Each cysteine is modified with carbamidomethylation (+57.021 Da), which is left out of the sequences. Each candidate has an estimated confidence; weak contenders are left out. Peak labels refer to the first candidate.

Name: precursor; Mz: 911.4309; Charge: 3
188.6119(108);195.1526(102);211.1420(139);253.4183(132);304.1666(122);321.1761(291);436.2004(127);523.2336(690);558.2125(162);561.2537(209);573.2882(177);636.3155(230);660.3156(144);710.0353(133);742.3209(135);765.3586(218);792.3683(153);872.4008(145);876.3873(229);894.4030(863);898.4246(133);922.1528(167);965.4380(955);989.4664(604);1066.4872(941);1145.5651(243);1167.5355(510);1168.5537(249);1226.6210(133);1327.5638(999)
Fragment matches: 321.1761 -> y3; 436.2004 -> y4; 523.2336 -> y5; 636.3155 -> y6; 765.3586 -> y7; 894.4030 -> y8; 965.4380 -> y9; 1066.4872 -> y10; 1167.5355 -> y11; 1327.5638 -> y12; 872.4008 -> y16++; 561.2537 -> b6; 660.3156 -> b7; 876.3873 -> b9; 989.4664 -> b10; 1145.5651 -> b12; 304.1666 -> internal VGF
Rank 1: VGSTSEVSELVGFLCTTAEELSDSSK
Estimated confidence: 99%
Chemical formula: C114H186N28O47S | Share of listed intensity explained: 80% | Cleavages seen: 15 of 25 | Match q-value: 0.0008 | Residues whose order the peaks leave open: V1-E6, S8-E9, V11-G12, F13-L14, S24-K26

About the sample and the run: Sample organism: Nematostella vectensis. Protease for the digest: trypsin. Mass spectrometer: Q Exactive. The peak lists were processed by MaxQuant, which moves fragments of known charge to their 1+ m/z.